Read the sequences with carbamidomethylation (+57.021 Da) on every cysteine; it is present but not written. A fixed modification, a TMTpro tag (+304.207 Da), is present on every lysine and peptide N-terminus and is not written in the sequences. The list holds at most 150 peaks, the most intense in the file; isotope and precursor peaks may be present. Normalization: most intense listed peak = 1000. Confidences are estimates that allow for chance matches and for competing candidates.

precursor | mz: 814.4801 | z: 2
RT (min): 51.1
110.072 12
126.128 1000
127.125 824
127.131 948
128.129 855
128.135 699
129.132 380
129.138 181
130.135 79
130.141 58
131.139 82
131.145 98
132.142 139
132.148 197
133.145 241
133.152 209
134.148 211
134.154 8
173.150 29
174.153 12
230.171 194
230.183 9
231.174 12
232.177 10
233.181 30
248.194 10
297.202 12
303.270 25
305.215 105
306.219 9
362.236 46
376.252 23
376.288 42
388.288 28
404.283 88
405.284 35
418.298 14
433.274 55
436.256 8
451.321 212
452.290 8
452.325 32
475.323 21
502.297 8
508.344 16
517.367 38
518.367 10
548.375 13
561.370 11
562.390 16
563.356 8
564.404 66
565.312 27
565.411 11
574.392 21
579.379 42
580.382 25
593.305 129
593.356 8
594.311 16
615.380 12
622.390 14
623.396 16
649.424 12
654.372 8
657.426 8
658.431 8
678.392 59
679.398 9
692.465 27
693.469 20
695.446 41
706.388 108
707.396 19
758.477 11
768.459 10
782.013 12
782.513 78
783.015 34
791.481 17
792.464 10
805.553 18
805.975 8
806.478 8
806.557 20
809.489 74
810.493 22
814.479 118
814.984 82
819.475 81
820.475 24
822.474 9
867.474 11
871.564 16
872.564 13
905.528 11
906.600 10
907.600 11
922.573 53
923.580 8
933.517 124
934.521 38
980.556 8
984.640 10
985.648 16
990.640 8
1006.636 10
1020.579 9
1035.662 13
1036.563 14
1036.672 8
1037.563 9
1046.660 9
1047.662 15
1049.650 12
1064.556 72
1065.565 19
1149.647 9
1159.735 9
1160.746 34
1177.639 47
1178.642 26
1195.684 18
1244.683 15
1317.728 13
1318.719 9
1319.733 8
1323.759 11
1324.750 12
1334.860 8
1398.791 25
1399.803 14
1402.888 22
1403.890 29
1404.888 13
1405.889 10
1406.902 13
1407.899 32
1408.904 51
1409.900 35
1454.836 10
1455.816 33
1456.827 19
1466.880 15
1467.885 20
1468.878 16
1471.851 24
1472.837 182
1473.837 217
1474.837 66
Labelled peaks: reporter = 126.128; reporter = 127.125; reporter = 127.131; reporter = 128.129; reporter = 128.135; reporter = 129.132; reporter = 129.138; reporter = 130.135; reporter = 130.141; reporter = 131.139; reporter = 131.145; reporter = 132.142; reporter = 132.148; reporter = 133.145; reporter = 133.152; reporter = 134.148; reporter = 134.154; whole tag = 305.215; whole tag 13C = 306.219; b1 = 362.236; b2 = 433.274; y1 = 451.321; y1 13C = 452.325; y2 = 564.404; a3 = 565.312; y2 13C = 565.411; b3 = 593.305; b3 13C = 594.311; a4 = 678.392; a4 13C = 679.398; y3 = 695.446; b4 = 706.388; b4 13C = 707.396; y4-H2O = 791.481; y4-NH3 = 792.464; precursor-NH3^2 = 805.975; precursor-NH3^2 13C = 806.478; y4 = 809.489; y4 13C = 810.493; precursor^2 = 814.479; precursor^2 13C = 814.984; b5 = 819.475; b5 13C = 820.475; y5 = 922.573; y5 13C = 923.580; b6 = 933.517; b6 13C = 934.521; y6 = 1035.662; a7 = 1036.563; y6 13C = 1036.672; a7 13C = 1037.563; b7 = 1064.556; b7 13C = 1065.565; a8 = 1149.647; b8 = 1177.639; b8 13C = 1178.642; y7 = 1195.684
Proposed sequence: GACILNMLK [0.99]
Formula: C59[13C]14H128N14[15N]4O18S2; Monoisotopic mass: 1626.9447 Da; Bond coverage: 8 of 8; Protein: Endoplasmic reticulum aminopeptidase 2 (ERAP2, Q6P179); Position in protein: 458-466; Observed mass: 1626.946 Da

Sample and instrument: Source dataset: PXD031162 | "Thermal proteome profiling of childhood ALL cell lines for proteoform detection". Sample species: Homo sapiens. Sample conditions: material: cells; health: childhood B cell precursor acute lymphoblastic leukemia; extract: soluble protein after heat treatment; fraction: 56. Peptides were generated by digestion with trypsin. Precursors were fragmented using HCD; instrument: Q Exactive HF.